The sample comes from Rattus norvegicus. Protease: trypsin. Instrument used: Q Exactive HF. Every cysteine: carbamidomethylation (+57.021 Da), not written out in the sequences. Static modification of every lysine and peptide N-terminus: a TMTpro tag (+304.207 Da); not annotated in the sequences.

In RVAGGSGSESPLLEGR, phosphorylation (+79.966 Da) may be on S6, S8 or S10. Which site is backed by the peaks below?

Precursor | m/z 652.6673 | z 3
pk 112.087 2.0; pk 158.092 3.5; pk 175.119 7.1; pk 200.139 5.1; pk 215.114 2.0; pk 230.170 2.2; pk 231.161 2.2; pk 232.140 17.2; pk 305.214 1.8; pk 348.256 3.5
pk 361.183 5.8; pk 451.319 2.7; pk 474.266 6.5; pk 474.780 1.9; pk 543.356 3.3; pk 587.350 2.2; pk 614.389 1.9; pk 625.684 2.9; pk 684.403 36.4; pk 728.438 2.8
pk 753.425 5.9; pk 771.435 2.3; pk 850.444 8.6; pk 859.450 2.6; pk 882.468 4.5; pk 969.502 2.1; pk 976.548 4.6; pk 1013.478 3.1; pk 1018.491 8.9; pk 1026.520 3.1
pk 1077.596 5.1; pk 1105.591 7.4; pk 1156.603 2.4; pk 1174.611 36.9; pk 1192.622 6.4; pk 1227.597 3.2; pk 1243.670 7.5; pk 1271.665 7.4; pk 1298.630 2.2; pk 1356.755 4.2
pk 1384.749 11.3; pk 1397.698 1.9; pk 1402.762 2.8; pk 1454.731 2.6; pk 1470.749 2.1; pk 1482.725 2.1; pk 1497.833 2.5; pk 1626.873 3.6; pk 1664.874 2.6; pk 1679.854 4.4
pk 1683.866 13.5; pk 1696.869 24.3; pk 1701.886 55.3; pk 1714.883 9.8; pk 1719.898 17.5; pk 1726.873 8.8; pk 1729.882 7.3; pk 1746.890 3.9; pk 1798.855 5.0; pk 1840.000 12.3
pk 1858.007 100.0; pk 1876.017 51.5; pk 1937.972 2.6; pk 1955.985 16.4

S10 bears the modification, and the peptide is RVAGGSGSES(ph)PLLEGR. Evidence: b_8 at 976.548 and b_9 at 1105.591. Fits S10. Does not fit S8. The evidence from b_8 at 976.548 and b_9 at 1105.591 fits S10 and not S6.

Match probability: 99%
Peak assignments: 1174.611 b_10-H3PO4, 684.403 y_6, 232.140 y_2, 1955.985 prec, 1384.749 b_12-H3PO4, 1105.591 b_9, 1271.665 b_11-H3PO4, 175.119 y_1, 474.266 y_4, 753.425 y_7-H3PO4, 361.183 y_3, 1077.596 a_9, 976.548 b_8, 882.468 y_8-H3PO4, 1626.873 b_14-H3PO4, 158.092 y_1-NH3, 543.356 b_2-NH3, 1227.597 y_13-H3PO4, 1026.520 y_10-H3PO4, 728.438 b_5-NH3, 1454.731 a_12, 1497.833 b_13-H3PO4, 1298.630 y_14-H3PO4, 587.350 y_5, 231.161 b_1^2, 969.502 y_9-H3PO4, 1482.725 b_12, 112.087 R-NH3 immonium, 215.114 y_2-NH3, 614.389 b_3-NH3, 1397.698 y_15-H3PO4, 305.214 tag ion